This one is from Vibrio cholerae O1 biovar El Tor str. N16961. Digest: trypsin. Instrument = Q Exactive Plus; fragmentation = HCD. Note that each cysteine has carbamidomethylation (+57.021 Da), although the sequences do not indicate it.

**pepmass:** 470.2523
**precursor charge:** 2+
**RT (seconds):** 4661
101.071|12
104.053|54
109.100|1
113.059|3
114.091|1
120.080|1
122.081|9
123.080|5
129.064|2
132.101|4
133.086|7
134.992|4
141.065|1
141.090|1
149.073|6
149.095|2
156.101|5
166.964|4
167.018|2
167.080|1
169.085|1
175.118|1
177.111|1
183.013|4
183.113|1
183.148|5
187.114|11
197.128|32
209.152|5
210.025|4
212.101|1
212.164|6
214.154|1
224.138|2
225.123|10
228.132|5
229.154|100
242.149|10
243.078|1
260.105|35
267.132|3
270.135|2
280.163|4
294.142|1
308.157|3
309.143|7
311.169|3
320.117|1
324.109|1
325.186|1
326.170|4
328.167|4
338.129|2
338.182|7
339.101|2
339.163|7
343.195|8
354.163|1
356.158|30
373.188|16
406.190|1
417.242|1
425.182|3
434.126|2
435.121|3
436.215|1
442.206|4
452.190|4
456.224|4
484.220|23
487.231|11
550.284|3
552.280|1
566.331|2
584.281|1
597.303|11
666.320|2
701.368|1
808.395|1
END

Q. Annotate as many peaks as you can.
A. 132.10 [y1 +L]; 229.15 [y2 +P]; 343.20 [y3 +N]; 225.12 [b2 +[Gln->pyro-Glu]-QL]; 356.16 [b3 +M]; 484.22 [b4 +Q]; 597.30 [b5 +L]; 808.40 [b7 +NP]; 114.09 [y1-H2O]; 325.19 [y3-H2O]; 326.17 [y3-NH3]; 197.13 [a2]; 328.17 [a3]; 456.22 [a4]; 212.10 [int NP]; 214.15 [int QL-CO]; 228.13 [int LN]; 242.15 [int QL]; 260.11 [int MQ]; 373.19 [int LMQ]; 487.23 [int MQLN]; 101.07 [imm(Q)]; 104.05 [imm(M)]

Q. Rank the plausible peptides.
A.
  [Gln->pyro-Glu]-QLMQLNPL (prob. 0.99)

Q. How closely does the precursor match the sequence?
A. Theoretical m/z 470.2520; mass error +0.5 ppm.